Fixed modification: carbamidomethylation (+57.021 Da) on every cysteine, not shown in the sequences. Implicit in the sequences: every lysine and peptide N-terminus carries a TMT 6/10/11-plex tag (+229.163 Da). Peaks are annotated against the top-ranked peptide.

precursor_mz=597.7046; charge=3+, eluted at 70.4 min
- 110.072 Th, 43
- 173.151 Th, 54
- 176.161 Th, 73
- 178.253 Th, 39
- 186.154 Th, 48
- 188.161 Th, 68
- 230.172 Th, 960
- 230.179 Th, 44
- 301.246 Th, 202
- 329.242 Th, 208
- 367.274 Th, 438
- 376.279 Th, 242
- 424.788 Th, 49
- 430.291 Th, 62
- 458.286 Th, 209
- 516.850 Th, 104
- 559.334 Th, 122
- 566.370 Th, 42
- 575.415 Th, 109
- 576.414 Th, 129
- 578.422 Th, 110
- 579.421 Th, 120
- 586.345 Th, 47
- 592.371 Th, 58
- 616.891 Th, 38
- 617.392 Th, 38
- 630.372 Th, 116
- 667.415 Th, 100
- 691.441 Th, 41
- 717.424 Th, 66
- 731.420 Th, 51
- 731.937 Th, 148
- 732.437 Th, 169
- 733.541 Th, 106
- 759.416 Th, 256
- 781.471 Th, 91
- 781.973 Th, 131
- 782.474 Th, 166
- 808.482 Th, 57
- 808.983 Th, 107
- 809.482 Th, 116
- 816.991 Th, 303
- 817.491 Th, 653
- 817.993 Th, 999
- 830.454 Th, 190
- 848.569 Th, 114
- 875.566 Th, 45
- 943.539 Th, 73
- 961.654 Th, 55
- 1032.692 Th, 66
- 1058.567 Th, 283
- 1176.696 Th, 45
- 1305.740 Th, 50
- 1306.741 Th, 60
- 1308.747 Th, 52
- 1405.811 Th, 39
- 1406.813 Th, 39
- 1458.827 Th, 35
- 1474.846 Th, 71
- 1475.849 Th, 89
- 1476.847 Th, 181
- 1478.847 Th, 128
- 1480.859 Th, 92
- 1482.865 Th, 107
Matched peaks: 376.279 [y1 +K] | 733.541 [y2 +K] | 367.274 [y2++] | 848.569 [y3 +N(deam)] | 424.788 [y3++] | 961.654 [y4 +I] | 1032.692 [y5 +A] | 516.850 [y5++] | 616.891 [y7++ +AE] | 667.415 [y8++ +T] | 731.937 [y9++ +E] | 329.242 [b1 +V] | 458.286 [b2 +E] | 559.334 [b3 +T] | 630.372 [b4 +A] | 759.416 [b5 +E] | 830.454 [b6 +A] | 943.539 [b7 +I] | 1058.567 [b8 +N(deam)] | 301.246 [a1] | 430.291 [a2] | 731.420 [a5] | 230.172 [whole tag] | 617.392 [y7++ M+1] | 732.437 [y9++ M+1]
Proposed peptides:
  VETAEAIN(deam)KK [0.99]
Elemental formula: C71[13C]12H142N15[15N]3O24
Theoretical neutral mass: 1790.0758 Da
Precursor mass error: +9.0 ppm
Share of listed intensity explained: 48%
Cleavages seen: 9 of 9
Observed mass: 1790.092 Da
Order taken from the database: none

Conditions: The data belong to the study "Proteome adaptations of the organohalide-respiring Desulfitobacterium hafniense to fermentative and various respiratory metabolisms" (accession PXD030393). Material from Desulfitobacterium hafniense DCB-2 was analysed. Experimental condition: strain: DCB-2; material: cells; extract: OFF-Gel peptide fraction; fraction: 02. Proteins were subjected to digestion with trypsin. Fragmentation by HCD; spectra measured on Orbitrap Fusion Lumos.